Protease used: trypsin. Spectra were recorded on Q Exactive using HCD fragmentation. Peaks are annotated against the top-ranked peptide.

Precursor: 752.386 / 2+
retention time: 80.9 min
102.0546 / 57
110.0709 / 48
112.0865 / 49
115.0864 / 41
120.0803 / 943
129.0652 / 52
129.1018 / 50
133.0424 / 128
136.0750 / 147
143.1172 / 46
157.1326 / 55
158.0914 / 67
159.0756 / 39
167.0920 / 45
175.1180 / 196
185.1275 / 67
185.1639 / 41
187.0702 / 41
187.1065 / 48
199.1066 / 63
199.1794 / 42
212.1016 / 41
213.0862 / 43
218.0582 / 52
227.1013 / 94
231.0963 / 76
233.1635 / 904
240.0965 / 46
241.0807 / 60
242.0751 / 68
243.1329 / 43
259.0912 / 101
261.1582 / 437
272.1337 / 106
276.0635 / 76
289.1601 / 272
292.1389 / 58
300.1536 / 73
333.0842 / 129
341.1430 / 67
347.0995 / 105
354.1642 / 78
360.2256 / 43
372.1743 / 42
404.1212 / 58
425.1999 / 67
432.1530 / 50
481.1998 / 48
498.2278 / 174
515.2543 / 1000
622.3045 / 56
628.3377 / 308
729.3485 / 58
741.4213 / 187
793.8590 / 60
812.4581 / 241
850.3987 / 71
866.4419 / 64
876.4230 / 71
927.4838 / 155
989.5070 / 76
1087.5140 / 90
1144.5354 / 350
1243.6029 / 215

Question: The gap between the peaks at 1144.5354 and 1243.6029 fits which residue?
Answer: The step is 99.0675; valine (V) has residue mass 99.0684 and matches it.

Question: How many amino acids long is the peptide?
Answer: 13 amino acid residues.

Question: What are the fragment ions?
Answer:
| m/z | ion |
|---|---|
| 515.2543 | y4 |
| 120.0803 | imm(F) |
| 233.1635 | a2 |
| 261.1582 | b2 |
| 1144.5354 | y10 |
| 628.3377 | y5 |
| 289.1601 | y2 |
| 812.4581 | y7 |
| 1243.6029 | y11 |
| 175.1180 | y1 |
| 741.4213 | y6 |
| 498.2278 | y4-NH3 |
| 927.4838 | y8 |
| 333.0842 | int GC[Carbamidomethyl]D |
| 133.0424 | imm(C(cam)) |
| 272.1337 | y2-NH3 |
| 347.0995 | int C[Carbamidomethyl]DA |
| 227.1013 | int PE |
| 1087.5140 | y9 |
| 276.0635 | int C[Carbamidomethyl]D |
| 989.5070 | b9 |
| 300.1536 | int DAL |
| 876.4230 | b8 |
| 158.0914 | y1-NH3 |
| 341.1430 | int PEN |
| 185.1275 | int AL |
| 199.1066 | int PE-CO |
| 404.1212 | int GC[Carbamidomethyl]DA |
| 102.0546 | imm(E) |
| 622.3045 | y11++ |
| 157.1326 | int AL-CO |
| 218.0582 | int GC[Carbamidomethyl] |
| 432.1530 | int VGC[Carbamidomethyl]D |
| 112.0865 | imm(R-NH3) |
| 360.2256 | b3 |
| 187.0702 | int DA |
| 159.0756 | int DA-CO |

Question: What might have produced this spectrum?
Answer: FIVGC[Carbamidomethyl]DALLPENR (0.99)

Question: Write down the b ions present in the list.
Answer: b2, b3, b8 and b9.

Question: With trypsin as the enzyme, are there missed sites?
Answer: No site was missed.

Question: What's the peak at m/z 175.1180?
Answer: Peak at m/z 175.1180, assigned y1: the last residue (R), charge 1+.

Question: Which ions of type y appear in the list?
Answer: y1, y2, y4, y5, y6, y7, y8, y9, y10 and y11.